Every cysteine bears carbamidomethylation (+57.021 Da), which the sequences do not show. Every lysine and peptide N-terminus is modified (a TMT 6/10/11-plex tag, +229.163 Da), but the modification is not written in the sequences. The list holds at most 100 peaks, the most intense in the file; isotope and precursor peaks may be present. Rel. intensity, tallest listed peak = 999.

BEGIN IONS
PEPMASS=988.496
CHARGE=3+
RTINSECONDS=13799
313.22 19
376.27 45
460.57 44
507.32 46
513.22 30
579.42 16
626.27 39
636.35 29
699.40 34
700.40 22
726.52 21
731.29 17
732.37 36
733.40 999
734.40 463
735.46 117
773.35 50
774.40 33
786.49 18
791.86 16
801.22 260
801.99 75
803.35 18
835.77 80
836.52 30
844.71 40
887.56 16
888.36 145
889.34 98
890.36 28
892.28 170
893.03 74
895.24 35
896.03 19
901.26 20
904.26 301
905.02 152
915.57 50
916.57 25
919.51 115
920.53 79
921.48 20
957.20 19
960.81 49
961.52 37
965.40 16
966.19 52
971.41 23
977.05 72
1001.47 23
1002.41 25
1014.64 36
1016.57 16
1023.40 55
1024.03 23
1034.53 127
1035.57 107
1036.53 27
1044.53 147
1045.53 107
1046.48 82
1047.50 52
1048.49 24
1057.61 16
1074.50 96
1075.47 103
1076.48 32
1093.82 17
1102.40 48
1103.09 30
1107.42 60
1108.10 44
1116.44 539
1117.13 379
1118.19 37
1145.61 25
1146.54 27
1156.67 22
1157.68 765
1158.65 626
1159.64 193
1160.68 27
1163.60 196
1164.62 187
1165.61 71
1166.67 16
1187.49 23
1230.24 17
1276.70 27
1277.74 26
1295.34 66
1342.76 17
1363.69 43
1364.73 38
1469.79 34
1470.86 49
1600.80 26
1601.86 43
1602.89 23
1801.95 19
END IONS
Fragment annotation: 376.27 is y1 +K, 507.32 is y2 +M, 636.35 is y3 +E, 733.40 is y4 +P, 919.51 is y5 +W, 1034.53 is y6 +D, 1163.60 is y7 +E, 1276.70 is y8 +I, 1363.69 is y9 +S, 904.26 is y13++, 699.40 is b5, 786.49 is b6 +S, 915.57 is b7 +E, 1044.53 is b8 +E, 1157.68 is b9 +L, 1469.79 is b12 +PSQ, 1600.80 is b13 +M, 801.22 is b13++, 1116.44 is b18++, 1145.61 is y7-H2O, 1146.54 is y7-NH3, 726.52 is b12-H2O++, 835.77 is b14-H2O++, 892.28 is b15-H2O++, 734.40 is y4 M+1, 916.57 is b7 M+1, 920.53 is y5 M+1, 1045.53 is b8 M+1, 1158.65 is b9 M+1, 1277.74 is y8 M+1, 1364.73 is y9 M+1
Peptide candidates:
1. GLGLESEELPSQMSIEDWPEMK [high]
Modifications: only the fixed ones; Elemental formula: C124[13C]8H209N27[15N]2O43S2; Theoretical neutral mass: 2962.4710 Da; Bond coverage: 15 of 21; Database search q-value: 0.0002; Protein: Alpha-methylacyl-CoA racemase (Amacr, P70473); Protein positions: 247-268

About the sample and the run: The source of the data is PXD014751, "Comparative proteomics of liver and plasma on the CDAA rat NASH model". Biological source: Rattus norvegicus. Sample details: strain: Han Wistar (RjHan:WI); time: 12 weeks on diet; diet: CDAA and CSAA animals mixed in one TMT plex. Digestion enzyme: trypsin. Instrument: Orbitrap Fusion Lumos (fragmentation by CID). Low-resolution MS/MS; allow 0.5 m/z on fragment masses.